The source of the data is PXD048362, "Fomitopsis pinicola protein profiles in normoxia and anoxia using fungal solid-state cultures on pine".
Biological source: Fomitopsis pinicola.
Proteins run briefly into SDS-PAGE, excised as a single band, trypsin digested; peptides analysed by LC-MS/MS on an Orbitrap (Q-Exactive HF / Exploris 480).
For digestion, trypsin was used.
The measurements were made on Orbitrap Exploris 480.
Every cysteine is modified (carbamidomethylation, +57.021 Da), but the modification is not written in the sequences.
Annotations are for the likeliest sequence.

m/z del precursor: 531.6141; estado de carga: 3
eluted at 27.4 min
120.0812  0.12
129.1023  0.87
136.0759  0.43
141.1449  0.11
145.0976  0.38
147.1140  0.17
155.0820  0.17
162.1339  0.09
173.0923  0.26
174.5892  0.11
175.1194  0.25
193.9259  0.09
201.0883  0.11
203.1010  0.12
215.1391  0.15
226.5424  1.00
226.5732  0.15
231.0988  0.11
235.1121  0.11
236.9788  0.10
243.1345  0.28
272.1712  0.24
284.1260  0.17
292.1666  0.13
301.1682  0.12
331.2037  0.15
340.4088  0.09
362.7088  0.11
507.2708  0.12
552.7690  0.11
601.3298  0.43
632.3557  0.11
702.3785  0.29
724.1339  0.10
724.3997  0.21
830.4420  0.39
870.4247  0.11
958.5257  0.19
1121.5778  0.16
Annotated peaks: 175.1194: y1 | 601.3298: y5 | 301.1682: y5^2 | 702.3785: y6 | 830.4420: y7 | 958.5257: y8 | 1121.5778: y9 | 173.0923: b2 | 292.1666: y5-H2O^2 | 155.0820: b2-H2O | 284.1260: b3-H2O | 145.0976: a2 | 201.0883: EA internal | 203.1010: TE-CO internal | 215.1391: LT internal | 231.0988: TE internal | 136.0759: Y immonium
Matches: {"ATEAVYKQTPDLTR": "99%"}
Modified residues: none; Theoretical neutral mass: 1591.8206 Da; Error: -0.1 ppm; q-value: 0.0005; Observed mass: 1591.820 Da; Residues whose order the peaks leave open: A1-T2, E3-V5, P10-T13